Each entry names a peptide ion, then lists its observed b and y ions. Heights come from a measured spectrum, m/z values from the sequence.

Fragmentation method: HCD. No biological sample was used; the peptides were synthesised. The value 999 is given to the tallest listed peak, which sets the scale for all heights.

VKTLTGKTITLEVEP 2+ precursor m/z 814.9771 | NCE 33
116.071:999 = y1
643.390:837 = b12++
228.171:581 = b2
692.924:534 = b13++
1285.773:441 = b12
1384.841:395 = b13
344.182:232 = y3
578.869:232 = b11++
1156.730:232 = b11
329.218:209 = b3
522.327:186 = b10++
543.350:186 = b5
942.598:186 = b9
1043.646:186 = b10
1513.884:163 = b14
829.514:139 = b8
245.113:116 = y2
442.302:116 = b4
728.466:116 = b7
1187.652:70 = y11

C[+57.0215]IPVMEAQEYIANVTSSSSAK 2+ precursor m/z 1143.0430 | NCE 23
1006.486:999 = y19++
951.474:320 = y10
880.437:190 = y9
274.122:180 = b2
667.326:170 = y7
1227.622:170 = y12
1064.558:150 = y11
470.243:100 = b4
801.363:100 = b7
1058.464:100 = b9
1334.612:100 = b11
1356.664:100 = y13
566.278:90 = y6
601.284:90 = b5
929.422:90 = b8
730.326:80 = b6
1221.528:80 = b10
766.394:60 = y8
1555.760:60 = y15
1484.723:40 = y14
392.214:30 = y4
479.246:30 = y5
1405.649:30 = b12
305.182:20 = y3

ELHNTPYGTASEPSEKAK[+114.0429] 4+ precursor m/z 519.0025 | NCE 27
773.415:999 = y6
387.211:939 = y6++
595.283:370 = b5
346.672:170 = b6++
676.362:170 = y5
855.400:120 = b7
609.802:100 = y11++
912.421:100 = b8
456.714:90 = b8++
507.238:90 = b9++
589.330:90 = y4
989.490:80 = y8
460.288:70 = y3
494.236:70 = b4
530.767:70 = y9++
692.336:70 = b6
261.156:60 = y1
902.458:60 = y7
131.081:50 = y1++
332.193:50 = y2
380.193:50 = b3
495.249:50 = y8++
581.291:50 = y10++
387.863:40 = y10+++
542.757:40 = b10++
691.333:40 = y12++
298.145:30 = b5++
1013.469:30 = b9
451.733:20 = y7++
586.273:20 = b11++
1060.527:20 = y9
493.576:10 = y13+++
648.653:10 = y17+++
1084.506:10 = b10

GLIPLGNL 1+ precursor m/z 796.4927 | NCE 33
513.303:999 = y5
303.166:60 = y3
381.250:60 = b4
416.250:50 = y4
626.387:50 = y6
284.197:40 = b3
171.113:20 = b2
246.145:20 = y2
551.355:10 = b6

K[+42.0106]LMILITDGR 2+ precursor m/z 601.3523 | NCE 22
918.508:999 = y8
674.383:639 = y6
284.197:629 = b2
415.237:450 = b3
561.299:370 = y5
528.321:350 = b4
787.467:340 = y7
448.215:250 = y4
641.405:200 = b5
754.490:110 = b6
232.140:50 = y2

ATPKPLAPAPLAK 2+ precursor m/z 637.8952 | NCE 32
877.551:999 = y9
428.287:280 = y4
596.377:260 = y6
439.279:160 = y9++
551.853:150 = y11++
667.414:130 = y7
218.150:80 = y2
847.504:60 = b9
1005.646:60 = y10
1102.698:60 = y11
147.113:50 = y1
503.326:50 = y10++
780.498:50 = y8
173.092:30 = b2
602.377:30 = y12++
424.255:20 = b9++
472.782:20 = b10++
679.414:20 = b7
388.737:10 = b8++
499.324:10 = y5
1057.641:10 = b11
1128.678:10 = b12

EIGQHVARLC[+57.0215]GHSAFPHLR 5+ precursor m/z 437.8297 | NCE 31
522.315:999 = y4
261.661:410 = y4++
425.262:350 = y3
288.203:300 = y2
175.119:180 = y1
669.383:170 = y5
586.642:160 = y15+++
213.135:100 = y3++
540.956:100 = y14+++
335.195:80 = y5++
740.420:80 = y6
507.933:70 = y13+++
827.452:70 = y7
482.759:60 = y8++
761.396:60 = y13++
810.931:40 = y14++
243.134:30 = b2
432.221:30 = y11+++
565.273:30 = b5
322.175:20 = y8+++
414.230:20 = y7++
648.336:20 = y17+++
511.270:10 = y9++

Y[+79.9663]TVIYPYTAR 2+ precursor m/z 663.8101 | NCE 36
770.383:999 = y6
607.320:979 = y5
883.467:589 = y7
345.085:240 = b2
982.536:200 = y8
175.119:130 = y1
444.153:110 = b3
304.164:50 = y5++
347.204:40 = y3
510.267:40 = y4
246.156:30 = y2
385.695:20 = y6++
557.237:20 = b4

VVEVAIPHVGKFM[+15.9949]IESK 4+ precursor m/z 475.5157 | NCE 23
644.840:999 = y11++
736.900:370 = y13++
199.144:310 = b2
475.264:180 = b13+++
476.271:180 = y4
430.229:150 = y11+++
786.434:140 = y14++
524.625:120 = y14+++
234.145:80 = y2
701.382:70 = y12++
567.640:60 = y15+++
600.662:60 = y16+++
328.187:50 = b3
491.603:50 = y13+++
596.313:40 = y10++
850.956:40 = y15++
467.923:30 = y12+++
478.250:30 = y8++
527.784:30 = y9++
397.878:20 = y10+++
955.492:20 = y8
1054.560:20 = y9
770.375:10 = y6

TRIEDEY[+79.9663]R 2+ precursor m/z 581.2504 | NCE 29
615.310:999 = b5
418.149:889 = y2
744.352:889 = b6
547.191:849 = y3
904.345:609 = y6
662.218:330 = y4
500.283:300 = b4
791.261:230 = y5
175.119:210 = y1
987.382:210 = b7
258.156:190 = b2
371.240:110 = b3
530.727:40 = y7++
452.676:30 = y6++

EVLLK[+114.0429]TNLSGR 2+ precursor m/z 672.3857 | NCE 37
647.347:999 = y6
889.485:729 = y7
229.118:500 = b2
1002.569:440 = y8
546.299:270 = y5
1115.653:270 = y9
319.172:200 = y3
342.202:160 = b3
432.257:110 = y4
445.246:90 = y7++
175.119:80 = y1
232.140:80 = y2
501.788:80 = y8++
455.286:20 = b4
558.330:20 = y9++